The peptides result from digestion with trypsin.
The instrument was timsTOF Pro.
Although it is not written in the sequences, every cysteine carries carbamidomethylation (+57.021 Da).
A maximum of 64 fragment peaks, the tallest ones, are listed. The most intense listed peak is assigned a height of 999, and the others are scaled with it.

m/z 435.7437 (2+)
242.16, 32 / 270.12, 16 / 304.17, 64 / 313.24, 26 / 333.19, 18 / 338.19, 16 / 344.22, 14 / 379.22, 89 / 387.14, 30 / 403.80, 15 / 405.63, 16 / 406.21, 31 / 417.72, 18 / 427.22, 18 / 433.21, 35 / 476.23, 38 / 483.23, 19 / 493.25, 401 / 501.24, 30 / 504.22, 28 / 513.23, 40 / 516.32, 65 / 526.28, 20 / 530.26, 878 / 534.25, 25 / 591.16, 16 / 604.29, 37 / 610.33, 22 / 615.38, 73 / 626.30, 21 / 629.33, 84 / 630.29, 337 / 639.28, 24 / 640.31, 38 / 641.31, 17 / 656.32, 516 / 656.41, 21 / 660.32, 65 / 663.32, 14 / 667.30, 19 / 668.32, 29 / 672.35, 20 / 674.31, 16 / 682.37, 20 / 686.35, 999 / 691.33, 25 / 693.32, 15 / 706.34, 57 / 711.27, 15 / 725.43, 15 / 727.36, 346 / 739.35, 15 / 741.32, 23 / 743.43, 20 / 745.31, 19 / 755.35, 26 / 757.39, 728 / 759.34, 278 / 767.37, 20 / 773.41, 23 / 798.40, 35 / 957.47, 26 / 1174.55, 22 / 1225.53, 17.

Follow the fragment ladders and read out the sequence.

Precursor m/z = 435.7437, charge = 2+, neutral mass = 869.473 Da.

y series (read from the C-terminus; start 19.018, water plus a proton):
y2 304.17: +285.15 = a gap that may be E + R, or V + W (this step gives no order)
y3 433.21: +129.04 = E
y4 530.26: +97.05 = P
y5 629.33: +99.07 = V
y6 686.35: +57.02 = G
y7 757.39: +71.04 = A
The gap from the last y ion to the whole peptide (MH+) is 113.09, which corresponds to L/I

What the steps support is LAGVPE[285.15 Da]; they leave the rest open. L = Leu or Ile.

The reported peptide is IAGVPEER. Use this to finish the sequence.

285.15 = ER (calculated 285.144)
Its calculated mass is 869.461 Da, and the precursor gives 869.473.

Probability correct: 90%
Peak identities: y2 (304.17), y3 (433.21), y4 (530.26), y5 (629.33), y6 (686.35), y7 (757.39), y4-17 (513.23)